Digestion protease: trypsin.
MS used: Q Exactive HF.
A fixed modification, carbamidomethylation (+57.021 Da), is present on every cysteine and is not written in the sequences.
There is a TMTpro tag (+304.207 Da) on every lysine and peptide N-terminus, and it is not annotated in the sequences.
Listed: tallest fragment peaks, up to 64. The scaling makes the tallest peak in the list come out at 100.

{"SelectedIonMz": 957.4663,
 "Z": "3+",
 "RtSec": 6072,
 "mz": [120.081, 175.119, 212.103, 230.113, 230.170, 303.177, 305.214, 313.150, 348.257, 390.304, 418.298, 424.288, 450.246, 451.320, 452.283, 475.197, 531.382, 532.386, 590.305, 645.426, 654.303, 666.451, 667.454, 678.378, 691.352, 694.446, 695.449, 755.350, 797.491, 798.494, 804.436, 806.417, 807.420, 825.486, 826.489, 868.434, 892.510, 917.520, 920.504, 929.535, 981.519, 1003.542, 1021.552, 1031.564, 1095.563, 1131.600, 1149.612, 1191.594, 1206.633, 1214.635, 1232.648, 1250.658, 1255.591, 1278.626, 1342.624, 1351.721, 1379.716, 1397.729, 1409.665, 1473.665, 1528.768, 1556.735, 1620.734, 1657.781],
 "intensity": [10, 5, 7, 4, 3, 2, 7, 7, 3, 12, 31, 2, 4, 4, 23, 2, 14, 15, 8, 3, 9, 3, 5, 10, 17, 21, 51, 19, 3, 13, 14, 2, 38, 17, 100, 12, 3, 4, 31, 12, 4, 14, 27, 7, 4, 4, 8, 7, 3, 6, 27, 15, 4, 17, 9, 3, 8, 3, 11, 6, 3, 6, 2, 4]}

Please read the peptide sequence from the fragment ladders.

Precursor record: m/z 957.4663 | charge 3+ | neutral mass 2869.377 Da.

Here is the y series, read from the C-terminus and starting from water plus a proton (19.018):
y1 175.119: +156.101 = R
y2 303.177: +128.058 = Q
y3 450.246: +147.069 = F
y5 654.303: +204.057 = a gap that may be G + M(+15.99) (this step gives no order)
y6 755.350: +101.047 = T
y7 868.434: +113.084 = L/I
y8 981.519: +113.085 = L/I
y9 1095.563: +114.044 = N
y10 1255.591: +160.028 = C(+57.02)
y11 1342.624: +87.033 = S
y12 1473.665: +131.041 = M
y13 1620.734: +147.069 = F
Remaining mass between the last y ion and MH+: 1249.65 = an unread stretch

b series, N-terminal residue first, counted from a proton (1.007):
b1 452.283: +451.276 = F with the terminal +304.21
b3 678.378: +226.095 = a gap that may be E + P (this step gives no order)
b4 807.420: +129.042 = E
b5 920.504: +113.084 = L/I
b6 1021.552: +101.048 = T
b7 1149.612: +128.060 = Q
b8 1250.658: +101.046 = T
b9 1397.729: +147.071 = F
b10 1528.768: +131.039 = M

Combined: F<gap 226.095>ELTQTFMSCNLLT<gap 204.057>FQR. These steps give only the mass of each gap. L is written for L/I.

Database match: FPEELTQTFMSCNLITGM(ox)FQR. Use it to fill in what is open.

The gap of 226.095 is PE, calculated 226.095.
The gap of 204.057 is GM(ox), calculated 204.057.
Whole peptide: calculated 2869.377 Da, measured 2869.377.

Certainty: very strong
Explained peaks: immonium F = 120.081 | y1 = 175.119 | int(TQ-H2O) = 212.103 | int(TQ) = 230.113 | y2 = 303.177 | tag ion = 305.214 | a1 = 424.288 | y3 = 450.246 | b1 = 452.283 | int(SCNL) = 475.197 | y5-CH4SO = 590.305 | y5 = 654.303 | b3 = 678.378 | y6-CH4SO = 691.352 | y6 = 755.350 | y7-CH4SO = 804.436 | b4 = 807.420 | y7 = 868.434 | a5 = 892.510 | y8-CH4SO = 917.520 | b5 = 920.504 | y8 = 981.519 | b6-H2O = 1003.542 | b6 = 1021.552 | y9-CH4SO = 1031.564 | y9 = 1095.563 | b7-H2O = 1131.600 | b7 = 1149.612 | y10-CH4SO = 1191.594 | b8-H2O = 1232.648 | b8 = 1250.658 | y10 = 1255.591 | y11-CH4SO = 1278.626 | y11 = 1342.624 | b9-H2O = 1379.716 | b9 = 1397.729 | y12-CH4SO = 1409.665 | y12 = 1473.665 | b10 = 1528.768 | y13-CH4SO = 1556.735 | y13 = 1620.734 | y14-CH4SO = 1657.781